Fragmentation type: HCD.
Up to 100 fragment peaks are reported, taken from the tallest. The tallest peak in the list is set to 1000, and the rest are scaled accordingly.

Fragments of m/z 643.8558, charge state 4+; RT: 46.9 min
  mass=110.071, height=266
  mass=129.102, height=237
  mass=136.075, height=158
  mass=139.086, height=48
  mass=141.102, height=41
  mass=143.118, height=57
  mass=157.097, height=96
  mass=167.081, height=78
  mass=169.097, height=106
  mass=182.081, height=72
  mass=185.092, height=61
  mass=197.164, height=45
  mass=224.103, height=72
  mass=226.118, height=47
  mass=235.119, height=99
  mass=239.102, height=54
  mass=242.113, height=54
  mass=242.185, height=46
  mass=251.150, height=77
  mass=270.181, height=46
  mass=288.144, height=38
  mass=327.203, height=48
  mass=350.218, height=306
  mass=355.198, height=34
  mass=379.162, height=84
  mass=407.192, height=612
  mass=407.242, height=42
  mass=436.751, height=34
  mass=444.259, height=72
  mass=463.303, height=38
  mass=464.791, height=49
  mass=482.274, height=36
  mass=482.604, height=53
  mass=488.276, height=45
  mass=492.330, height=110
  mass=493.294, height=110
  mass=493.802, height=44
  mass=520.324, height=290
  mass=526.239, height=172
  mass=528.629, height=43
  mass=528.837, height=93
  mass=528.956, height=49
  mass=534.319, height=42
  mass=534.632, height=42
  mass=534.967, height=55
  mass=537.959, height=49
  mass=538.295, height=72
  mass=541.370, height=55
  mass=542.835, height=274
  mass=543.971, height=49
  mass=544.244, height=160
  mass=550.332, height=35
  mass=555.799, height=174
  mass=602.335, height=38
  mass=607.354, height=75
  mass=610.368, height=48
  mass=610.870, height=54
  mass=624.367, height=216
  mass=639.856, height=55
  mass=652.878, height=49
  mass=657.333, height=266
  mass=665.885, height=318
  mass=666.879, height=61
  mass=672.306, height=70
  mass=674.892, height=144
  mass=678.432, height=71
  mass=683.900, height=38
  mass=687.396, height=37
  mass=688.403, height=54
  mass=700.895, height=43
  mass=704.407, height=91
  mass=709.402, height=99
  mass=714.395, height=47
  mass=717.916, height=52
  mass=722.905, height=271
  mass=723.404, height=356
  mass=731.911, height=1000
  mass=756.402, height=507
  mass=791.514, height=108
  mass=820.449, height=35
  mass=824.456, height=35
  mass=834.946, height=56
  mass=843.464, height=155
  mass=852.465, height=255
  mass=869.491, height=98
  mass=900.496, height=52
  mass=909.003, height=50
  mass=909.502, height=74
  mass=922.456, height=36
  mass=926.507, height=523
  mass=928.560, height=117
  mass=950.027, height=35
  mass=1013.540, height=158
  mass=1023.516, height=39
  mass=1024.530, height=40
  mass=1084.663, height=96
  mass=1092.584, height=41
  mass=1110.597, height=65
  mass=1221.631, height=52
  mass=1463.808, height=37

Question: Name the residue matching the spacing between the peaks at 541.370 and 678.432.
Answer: The interval measures 137.062 and matches histidine (H), residue mass 137.059.

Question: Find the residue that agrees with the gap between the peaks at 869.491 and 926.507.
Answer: That is a gap of 57.016, so it matches glycine (G) (residue mass 57.021).

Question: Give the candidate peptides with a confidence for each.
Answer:
- KLSVLHIHGVYTNPSGIVLHPAGY | 0.99

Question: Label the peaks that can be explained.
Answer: {"immonium H": 110.071, "int(GV-CO)": 129.102, "immonium Y": 136.075, "int(PA-CO)": 141.102, "int(GV)": 157.097, "int(PS-H2O)": 167.081, "int(PA)": 169.097, "y1": 182.081, "int(PS)": 185.092, "int(PSG-H2O)": 224.103, "int(PAG)": 226.118, "int(HP)": 235.119, "y2": 239.102, "int(PSG)": 242.113, "b2": 242.185, "int(LH)": 251.150, "int(GIV)": 270.181, "int(VLH)": 350.218, "int(PSGI)": 355.198, "int(YTN)": 379.162, "y4": 407.192, "int(IHGV)": 407.242, "int(VLHI)": 463.303, "b8 2+": 464.791, "b13 3+": 488.276, "b9 2+": 493.294, "b10-NH3 2+": 534.319, "b5": 541.370, "b10 2+": 542.835, "y5": 544.244, "y11 2+": 555.799, "b11 2+": 624.367, "y6": 657.333, "b12-H2O 2+": 665.885, "b12 2+": 674.892, "b6": 678.432, "b13-H2O 2+": 722.905, "b13-NH3 2+": 723.404, "b13 2+": 731.911, "y7": 756.402, "b7": 791.514, "b16-H2O 2+": 843.464, "b16 2+": 852.465, "y8": 869.491, "b17-NH3 2+": 900.496, "b17 2+": 909.003, "b17 2+ 13C": 909.502, "y9": 926.507, "b18-NH3 2+": 950.027, "y10": 1013.540, "b10": 1084.663, "y11-H2O": 1092.584, "y11": 1110.597}

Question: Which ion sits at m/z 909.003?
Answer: The ion observed at m/z 909.003 is b17 2+. It represents the first 17 residues (KLSVLHIHGVYTNPSGI), charge 2+.

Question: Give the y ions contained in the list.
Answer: y1, y2, y4, y5, y6, y7, y8, y9, y10 and y11.